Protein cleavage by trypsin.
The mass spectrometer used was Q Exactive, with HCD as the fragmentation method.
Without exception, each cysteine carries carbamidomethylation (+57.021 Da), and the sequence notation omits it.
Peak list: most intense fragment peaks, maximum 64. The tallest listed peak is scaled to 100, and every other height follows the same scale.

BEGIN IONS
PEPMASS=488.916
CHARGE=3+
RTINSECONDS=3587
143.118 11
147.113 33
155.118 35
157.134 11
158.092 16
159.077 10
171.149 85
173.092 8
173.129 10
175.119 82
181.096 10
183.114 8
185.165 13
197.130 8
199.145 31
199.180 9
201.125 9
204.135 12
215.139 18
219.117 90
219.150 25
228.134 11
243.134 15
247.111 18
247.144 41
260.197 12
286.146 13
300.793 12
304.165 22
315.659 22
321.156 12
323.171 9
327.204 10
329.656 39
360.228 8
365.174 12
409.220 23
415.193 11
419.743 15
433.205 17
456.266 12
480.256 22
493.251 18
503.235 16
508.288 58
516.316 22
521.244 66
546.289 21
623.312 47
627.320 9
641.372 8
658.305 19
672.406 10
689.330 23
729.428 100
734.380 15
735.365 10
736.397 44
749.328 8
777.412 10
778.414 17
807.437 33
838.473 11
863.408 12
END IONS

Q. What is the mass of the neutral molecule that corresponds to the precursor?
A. The calculation (m/z − 1.00728) × 3 returns 1463.726 Da.

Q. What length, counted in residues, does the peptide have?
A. The peptide is 12 residues long.

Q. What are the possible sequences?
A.
1. RNYSHALDGLYR (firm, 99%)

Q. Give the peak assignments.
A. 158.092 is y1-NH3+, 175.119 is y1+, 321.156 is y2-NH3+, 329.656 is b5++, 365.174 is b6++, 409.220 is internal SHAL, 493.251 is a4+, 503.235 is b4-H2O+, 508.288 is y4+, 521.244 is b4+, 623.312 is y5+, 658.305 is b5+, 736.397 is y6+, 807.437 is y7+

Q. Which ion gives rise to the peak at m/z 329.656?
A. That peak, m/z 329.656, is b5++: the first 5 residues (RNYSH), charge 2+.

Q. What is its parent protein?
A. Mitochondrial dicarboxylate carrier (Slc25a10, O89035), residues 138 to 149.

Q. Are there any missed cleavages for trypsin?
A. 1 (after R1).